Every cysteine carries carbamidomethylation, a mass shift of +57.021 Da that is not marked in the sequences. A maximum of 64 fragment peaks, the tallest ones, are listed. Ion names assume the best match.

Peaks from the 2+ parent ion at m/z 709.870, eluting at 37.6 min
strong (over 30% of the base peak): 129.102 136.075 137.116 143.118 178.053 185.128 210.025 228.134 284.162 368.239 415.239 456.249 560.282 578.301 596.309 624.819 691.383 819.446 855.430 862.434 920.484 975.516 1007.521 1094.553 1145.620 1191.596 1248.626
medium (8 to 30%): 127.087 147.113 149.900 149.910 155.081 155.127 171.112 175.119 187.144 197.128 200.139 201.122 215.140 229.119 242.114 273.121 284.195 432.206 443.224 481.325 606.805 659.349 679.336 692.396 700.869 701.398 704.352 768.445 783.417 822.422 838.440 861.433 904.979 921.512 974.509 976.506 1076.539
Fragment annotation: 185.13: y1; 284.20: y2; 415.24: y3; 578.30: y4; 691.38: y5; 819.45: y6; 920.48: y7; 1007.52: y8; 1094.55: y9; 1191.60: y10; 596.31: y10^2+; 1248.63: y11; 624.82: y11^2+; 171.11: b2; 228.13: b3; 1076.54: y9-H2O; 143.12: a2; 200.14: a3; 700.87: precursor-H2O^2+; 127.09: int. GP-CO; 155.08: int. GP; 242.11: int. GPS; 136.08: immonium Y
Proposed peptide: AVGPSSTQLYMVR[+10.0083] [99%]
Calculated monoisotopic mass: 1417.7263 Da | Intensity explained: 49% | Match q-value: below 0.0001 | Protein match: Cytoplasmic FMR1-interacting protein 1 (CYFIP1, Q7L576) | Protein positions: 551-563 | Protein's organism: Homo sapiens | Precursor neutral mass: 1417.725 Da

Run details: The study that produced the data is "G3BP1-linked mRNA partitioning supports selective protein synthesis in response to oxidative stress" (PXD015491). organism=Homo sapiens. The study asks how the stress granule nucleator G3BP1 partitions mRNAs and proteins under arsenite-induced oxidative stress in prostate cancer PC-3 cells. For proteomics, APEX proximity labelling compared heavy SILAC cells expressing APEX-G3BP1 with light SILAC cells expressing empty APEX vector, with or without arsenite. Biotinylated proteins were pulled down with streptavidin and the light and heavy samples were mixed per run. Sample conditions: strain: PC-3; material: cells; extract: streptavidin pull-down of APEX-biotinylated proteins; silac mix: light empty-vector APEX control and heavy APEX-G3BP1. The sample was digested using trypsin. Recorded with HCD fragmentation (instrument: Orbitrap Fusion Lumos).